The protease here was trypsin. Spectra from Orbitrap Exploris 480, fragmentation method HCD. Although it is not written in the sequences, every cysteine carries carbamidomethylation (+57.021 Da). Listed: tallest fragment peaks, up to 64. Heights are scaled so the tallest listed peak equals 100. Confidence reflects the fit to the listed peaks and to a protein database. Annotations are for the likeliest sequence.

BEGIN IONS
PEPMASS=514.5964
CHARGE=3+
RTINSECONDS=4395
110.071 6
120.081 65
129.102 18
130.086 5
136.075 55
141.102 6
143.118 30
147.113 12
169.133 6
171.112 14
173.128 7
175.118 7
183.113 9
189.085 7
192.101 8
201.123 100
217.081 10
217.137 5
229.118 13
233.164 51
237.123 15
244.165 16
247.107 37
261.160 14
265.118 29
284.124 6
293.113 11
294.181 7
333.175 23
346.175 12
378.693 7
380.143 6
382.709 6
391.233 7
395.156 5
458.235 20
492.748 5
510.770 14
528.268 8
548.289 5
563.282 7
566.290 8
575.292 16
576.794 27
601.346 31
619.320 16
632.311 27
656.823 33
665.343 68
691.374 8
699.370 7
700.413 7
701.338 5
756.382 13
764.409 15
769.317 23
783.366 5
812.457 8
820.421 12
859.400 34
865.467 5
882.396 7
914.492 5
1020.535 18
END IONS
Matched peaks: y1 +R (175.12); y4 +EML (548.29); y5 +A (619.32); y6 +H (756.38); y6^2+ (378.69); y8^2+ +DL (492.75); y9^2+ +A (528.27); y10^2+ +P (576.79); b2 +FI (261.16); y11-H2O^2+ (632.31); a2 (233.16); int(PAD) (284.12); imm H (110.07); imm F (120.08)
Suggested sequence: FIEPADLHAEMLR
Assignment confidence: 99%
Modifications: none; Formula: C69H108N18O20S; Backbone bonds with an ion: 8 of 12; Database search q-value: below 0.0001; Taxon: Bacteroides intestinalis; Observed mass: 1540.767 Da
Probable co-eluting peptide: DLYESIEKGDFPK [z=3] - y1 (147.11); b2 (229.12); y2 (244.17); y3 (391.23); y5 (563.28); y6 (691.37); y7 (820.42); y9 (1020.54)